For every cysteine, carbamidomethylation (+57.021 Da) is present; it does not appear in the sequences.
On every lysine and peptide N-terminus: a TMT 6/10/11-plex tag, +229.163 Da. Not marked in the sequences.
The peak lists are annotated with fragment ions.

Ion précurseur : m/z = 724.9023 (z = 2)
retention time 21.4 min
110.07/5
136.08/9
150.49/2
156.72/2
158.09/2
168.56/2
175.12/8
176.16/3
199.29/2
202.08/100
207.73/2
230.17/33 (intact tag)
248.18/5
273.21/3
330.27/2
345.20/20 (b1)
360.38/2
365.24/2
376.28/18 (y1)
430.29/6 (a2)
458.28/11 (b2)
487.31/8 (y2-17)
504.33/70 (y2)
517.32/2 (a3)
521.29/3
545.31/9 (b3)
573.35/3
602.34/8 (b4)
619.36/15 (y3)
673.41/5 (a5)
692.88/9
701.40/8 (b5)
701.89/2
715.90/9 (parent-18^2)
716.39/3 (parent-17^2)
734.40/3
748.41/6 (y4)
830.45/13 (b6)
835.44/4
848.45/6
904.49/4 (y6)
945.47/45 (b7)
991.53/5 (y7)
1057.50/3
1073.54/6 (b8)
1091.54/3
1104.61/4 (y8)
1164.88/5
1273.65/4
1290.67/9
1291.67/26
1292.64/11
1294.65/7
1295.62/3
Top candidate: DLSGVEN[Deamidated]QK, confident, 99%
Formula: C56[13C]8H107N13[15N]2O22 | Calculated monoisotopic mass: 1447.7924 Da | Precursor mass error: -1.6 ppm | Bond coverage: 8 of 8 | Source protein: non-specific protein-tyrosine kinase (EU348_16755, A0A411DQV5) | Precursor neutral mass: 1447.790 Da | Order taken from the database: none

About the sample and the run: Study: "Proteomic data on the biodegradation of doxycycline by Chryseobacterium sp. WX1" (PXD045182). The sample under study is from Chryseobacterium sp. P567. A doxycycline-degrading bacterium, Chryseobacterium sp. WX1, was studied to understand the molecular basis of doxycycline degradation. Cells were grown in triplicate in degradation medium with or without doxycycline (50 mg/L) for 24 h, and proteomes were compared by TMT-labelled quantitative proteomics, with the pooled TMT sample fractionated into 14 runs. Sample details: strain: WX1; material: cells; time: 24 h; medium: doxycycline degradation medium. Protein cleavage by trypsin. Fragmentation by HCD; spectra measured on Orbitrap Exploris 480.